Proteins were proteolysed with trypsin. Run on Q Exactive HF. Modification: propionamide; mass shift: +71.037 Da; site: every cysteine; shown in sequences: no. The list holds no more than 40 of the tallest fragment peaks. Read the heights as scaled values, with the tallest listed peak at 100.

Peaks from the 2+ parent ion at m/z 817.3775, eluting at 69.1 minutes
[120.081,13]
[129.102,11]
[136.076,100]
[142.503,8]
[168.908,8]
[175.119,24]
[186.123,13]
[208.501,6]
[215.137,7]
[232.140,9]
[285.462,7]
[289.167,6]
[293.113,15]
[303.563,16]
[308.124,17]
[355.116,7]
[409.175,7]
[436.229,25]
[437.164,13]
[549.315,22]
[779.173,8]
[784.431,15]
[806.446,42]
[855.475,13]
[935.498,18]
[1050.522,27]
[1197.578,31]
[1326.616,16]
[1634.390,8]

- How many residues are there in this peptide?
  14 residues in total.

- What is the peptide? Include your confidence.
  #1 SGYEFDEGSIIFNR 0.99

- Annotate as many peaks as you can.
  136.076: immonium Y
806.446: y7+
1197.578: y10+
1050.522: y9+
436.229: y3+
175.119: y1+
549.315: y4+
935.498: y8+
308.124: b3+
1326.616: y11+
293.113: internal YE
437.164: b4+
120.081: immonium F
289.167: y2+

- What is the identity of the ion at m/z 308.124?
  The ion observed at m/z 308.124 is b3+. It represents the first 3 residues (SGY), charge 1+.

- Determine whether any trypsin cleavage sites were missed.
  No.